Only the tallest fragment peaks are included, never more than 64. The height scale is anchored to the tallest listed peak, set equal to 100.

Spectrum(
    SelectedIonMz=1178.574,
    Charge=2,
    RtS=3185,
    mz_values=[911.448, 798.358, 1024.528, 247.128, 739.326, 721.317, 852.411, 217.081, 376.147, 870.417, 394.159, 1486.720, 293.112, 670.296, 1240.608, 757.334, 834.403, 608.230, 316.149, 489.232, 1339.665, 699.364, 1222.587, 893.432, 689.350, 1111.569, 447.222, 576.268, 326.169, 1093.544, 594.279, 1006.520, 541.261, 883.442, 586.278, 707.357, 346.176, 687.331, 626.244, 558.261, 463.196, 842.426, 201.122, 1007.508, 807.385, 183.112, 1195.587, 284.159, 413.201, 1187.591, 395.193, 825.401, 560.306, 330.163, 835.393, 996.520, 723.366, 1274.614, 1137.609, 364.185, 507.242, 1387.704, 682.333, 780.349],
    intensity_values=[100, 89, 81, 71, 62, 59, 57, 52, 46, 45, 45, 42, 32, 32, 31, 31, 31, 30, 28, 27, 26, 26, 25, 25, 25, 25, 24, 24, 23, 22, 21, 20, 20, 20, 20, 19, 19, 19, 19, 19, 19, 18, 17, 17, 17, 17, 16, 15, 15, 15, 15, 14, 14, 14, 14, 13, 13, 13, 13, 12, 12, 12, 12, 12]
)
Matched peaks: 247.128 -> y2; 463.196 -> y4; 1486.720 -> y13; 293.112 -> b2; 394.159 -> b3; 507.242 -> b4; 594.279 -> b5; 757.334 -> b6; 870.417 -> b7; 1195.587 -> b10; 376.147 -> b3-H2O; 489.232 -> b4-H2O; 576.268 -> b5-H2O; 739.326 -> b6-H2O; 852.411 -> b7-H2O; 842.426 -> a7; 316.149 -> internal-DLS; 326.169 -> internal-LPD; 330.163 -> internal-LSE; 346.176 -> internal-LSY-H2O; 364.185 -> internal-LSY; 413.201 -> internal-PDLS; 541.261 -> internal-PDLSQ; 670.296 -> internal-PDLSQE
Leading candidate: YETLSYLPDLSQEQLLSEVE
Posterior probability: 90%
Monoisotopic mass: 2355.1370 Da
Intensity explained: 41%
Bond coverage: 9 of 19
Observed mass: 2355.133 Da
Termini: one end was not made by the enzyme
Order not fixed by the main ion series: Y1-E2, P8-L10, S11-L16, S17-E18, V19-E20

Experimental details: Organism(s): Nicotiana benthamiana. Experimental condition: material: leaf; treatment: AZD-8055 (TOR inhibitor); dose: 10 µM. Digestion enzyme: trypsin. The instrument in this experiment was Q Exactive; ions were fragmented by HCD.